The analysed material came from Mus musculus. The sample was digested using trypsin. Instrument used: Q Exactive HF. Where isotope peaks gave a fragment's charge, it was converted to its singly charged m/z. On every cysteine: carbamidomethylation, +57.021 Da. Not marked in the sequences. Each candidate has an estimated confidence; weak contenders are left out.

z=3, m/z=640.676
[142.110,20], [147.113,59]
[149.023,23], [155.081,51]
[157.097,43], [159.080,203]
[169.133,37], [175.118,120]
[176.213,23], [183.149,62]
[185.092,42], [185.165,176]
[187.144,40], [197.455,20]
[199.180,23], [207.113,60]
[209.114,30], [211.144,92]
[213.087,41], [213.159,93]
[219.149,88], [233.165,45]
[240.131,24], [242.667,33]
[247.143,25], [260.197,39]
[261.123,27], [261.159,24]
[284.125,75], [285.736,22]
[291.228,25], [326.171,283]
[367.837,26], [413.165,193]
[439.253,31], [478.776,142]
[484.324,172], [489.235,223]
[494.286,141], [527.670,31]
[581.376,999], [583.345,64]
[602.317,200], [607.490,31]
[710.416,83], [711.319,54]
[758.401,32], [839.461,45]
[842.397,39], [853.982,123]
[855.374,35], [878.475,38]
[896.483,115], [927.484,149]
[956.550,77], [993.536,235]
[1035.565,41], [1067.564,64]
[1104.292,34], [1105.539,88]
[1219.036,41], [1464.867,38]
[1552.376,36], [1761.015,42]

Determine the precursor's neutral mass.
1919.006 Da; that is (m/z − 1.00728) times 3.

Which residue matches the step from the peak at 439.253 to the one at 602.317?
The gap is 163.064, which matches tyrosine (Y), residue mass 163.063.

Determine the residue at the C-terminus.
R (arginine).

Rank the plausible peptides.
LPVEYPLDPGEEPPIVR
How sure: firm, 99%

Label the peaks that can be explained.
{"175.12": "y1", "484.32": "y4", "242.67": "y4^2+", "581.38": "y5", "710.42": "y6", "839.46": "y7", "896.48": "y8", "993.54": "y9", "211.14": "b2", "439.25": "b4", "602.32": "b5", "927.48": "b8", "878.48": "y8-H2O", "183.15": "a2", "155.08": "int(PG)", "185.09": "int(DP-CO)", "185.17": "int(IV-CO)", "213.09": "int(DP)", "213.16": "int(IV)", "261.12": "int(YP)", "284.13": "int(PGE)", "326.17": "int(PVE)", "413.17": "int(PGEE)", "489.24": "int(PVEY)"}